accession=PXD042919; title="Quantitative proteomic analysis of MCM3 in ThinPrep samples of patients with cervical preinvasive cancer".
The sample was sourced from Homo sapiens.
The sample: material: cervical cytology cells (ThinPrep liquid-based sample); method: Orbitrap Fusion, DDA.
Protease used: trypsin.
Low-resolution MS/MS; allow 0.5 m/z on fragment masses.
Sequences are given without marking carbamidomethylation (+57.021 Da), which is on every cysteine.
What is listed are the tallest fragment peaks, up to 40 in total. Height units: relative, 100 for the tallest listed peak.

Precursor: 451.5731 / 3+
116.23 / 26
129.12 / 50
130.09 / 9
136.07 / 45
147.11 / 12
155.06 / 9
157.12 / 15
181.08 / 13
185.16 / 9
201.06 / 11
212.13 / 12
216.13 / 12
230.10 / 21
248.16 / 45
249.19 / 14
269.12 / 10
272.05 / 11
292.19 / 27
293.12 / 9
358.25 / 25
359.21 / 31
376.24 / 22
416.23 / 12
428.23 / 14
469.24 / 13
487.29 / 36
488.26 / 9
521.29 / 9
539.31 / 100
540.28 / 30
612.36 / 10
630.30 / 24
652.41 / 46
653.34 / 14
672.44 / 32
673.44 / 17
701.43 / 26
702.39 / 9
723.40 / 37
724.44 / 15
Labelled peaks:
- 147.11: y1 +K
- 248.16: y2 +T
- 376.24: y3 +Q
- 539.31: y4 +Y
- 652.41: y5 +L
- 723.40: y6 +A
- 216.13: b2 +SK
- 416.23: b4 +AE
- 487.29: b5 +A
- 630.30: b6 +E[Methyl]
- 701.43: b7 +A
- 129.12: y1-18
- 358.25: y3-18
- 359.21: y3-17
- 521.29: y4-18
- 269.12: b3-18
- 612.36: b6-18
- 469.24: y8(2+) or b5-18
- 136.07: Y immonium
- 488.26: b5 13C
- 540.28: y4 13C
- 653.34: y5 13C
- 702.39: b7 13C
- 724.44: y6 13C
Peptide call: SKAEAE[Methyl]ALYQTK
Conf.: 90%
Runners-up: none in contention
Modified residues: methylation on E6; Chemical formula: C59H97N15O21; Calculated monoisotopic mass: 1351.6983 Da; Error: -0.6 ppm; Neutral mass: 1351.697 Da; Order not fixed by the main ion series: S1-K2, A3-E4